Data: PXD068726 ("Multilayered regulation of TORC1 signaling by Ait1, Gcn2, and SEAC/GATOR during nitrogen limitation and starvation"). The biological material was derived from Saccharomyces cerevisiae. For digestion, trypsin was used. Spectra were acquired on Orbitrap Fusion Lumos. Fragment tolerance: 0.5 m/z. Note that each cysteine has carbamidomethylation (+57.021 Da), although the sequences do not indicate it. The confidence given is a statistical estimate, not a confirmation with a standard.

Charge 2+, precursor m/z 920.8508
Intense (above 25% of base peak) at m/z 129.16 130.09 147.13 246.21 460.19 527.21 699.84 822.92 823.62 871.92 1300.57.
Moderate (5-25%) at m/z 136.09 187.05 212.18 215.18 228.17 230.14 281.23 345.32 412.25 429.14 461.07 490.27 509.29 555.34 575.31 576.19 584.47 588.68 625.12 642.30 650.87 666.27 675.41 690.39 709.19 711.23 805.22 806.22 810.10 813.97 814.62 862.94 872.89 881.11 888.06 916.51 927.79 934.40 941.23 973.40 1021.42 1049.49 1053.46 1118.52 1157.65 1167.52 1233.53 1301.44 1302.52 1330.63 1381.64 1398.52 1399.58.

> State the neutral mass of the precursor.
Neutral mass = 2 × (m/z − 1.00728) = 1839.687 Da.

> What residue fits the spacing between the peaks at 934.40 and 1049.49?
Gap: 115.09 | Match: aspartate (D) | Residue mass: 115.03

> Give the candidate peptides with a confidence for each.
KTLS[Phospho]DS[Phospho]DEDDDDVVK
Conf.: high

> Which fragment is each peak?
y1 (147.13), y2 (246.21), y3 (345.32), y4 (460.19), y5 (575.31), y6 (690.39), y7 (805.22), y8 (934.40), y9 (1049.49), y11++ (666.27), b2 (230.14), b5 (625.12), y1-H2O (129.16), y2-H2O (228.17), y10-H3PO4 (1118.52), y11-H3PO4 (1233.53), b2-H2O (212.18), b4-H3PO4 (412.25), b9-H3PO4 (1053.46), b11-H3PO4++ (642.30), b12-H3PO4 (1398.52), b12-H3PO4++ (699.84), b5-H3PO4 or b9-H3PO4++ (527.21), precursor-H3PO4++ (871.92), y7 isotope (806.22)

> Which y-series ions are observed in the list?
y1, y2, y3, y4, y5, y6, y7, y8, y9 and y11.